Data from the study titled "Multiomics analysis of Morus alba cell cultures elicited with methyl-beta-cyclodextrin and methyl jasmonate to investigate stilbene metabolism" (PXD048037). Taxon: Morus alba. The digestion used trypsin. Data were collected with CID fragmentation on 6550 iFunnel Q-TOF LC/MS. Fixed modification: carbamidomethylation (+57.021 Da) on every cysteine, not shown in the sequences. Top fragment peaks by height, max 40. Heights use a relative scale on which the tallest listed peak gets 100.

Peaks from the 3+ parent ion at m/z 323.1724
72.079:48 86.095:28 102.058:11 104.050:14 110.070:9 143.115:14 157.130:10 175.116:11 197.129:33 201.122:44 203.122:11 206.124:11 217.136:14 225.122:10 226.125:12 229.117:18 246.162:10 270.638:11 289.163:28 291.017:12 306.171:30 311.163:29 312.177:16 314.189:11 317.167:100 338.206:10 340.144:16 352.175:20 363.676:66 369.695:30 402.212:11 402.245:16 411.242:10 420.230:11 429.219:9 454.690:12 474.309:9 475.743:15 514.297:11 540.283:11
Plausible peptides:
  QLDAEVHR, probability 0.99
PTMs: none | Chemical formula: C40H66N14O14 | Monoisotopic mass: 966.4883 Da | Bonds covered: 7 of 7 | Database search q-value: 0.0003 | Precursor neutral mass: 966.495 Da | Stretches of unproven order: none
Interpreted peaks:
m/z 175.116: y1
m/z 312.177: y2
m/z 411.242: y3
m/z 206.124: y3++
m/z 540.283: y4
m/z 306.171: y5++
m/z 363.676: y6++
m/z 420.230: y7++
m/z 225.122: b2-NH3
m/z 340.144: b3-NH3
m/z 317.167: parent-H2O+++
m/z 201.122: internal-LD-CO
m/z 229.117: internal-LD
m/z 72.079: imm V
m/z 86.095: imm L/I
m/z 110.070: imm H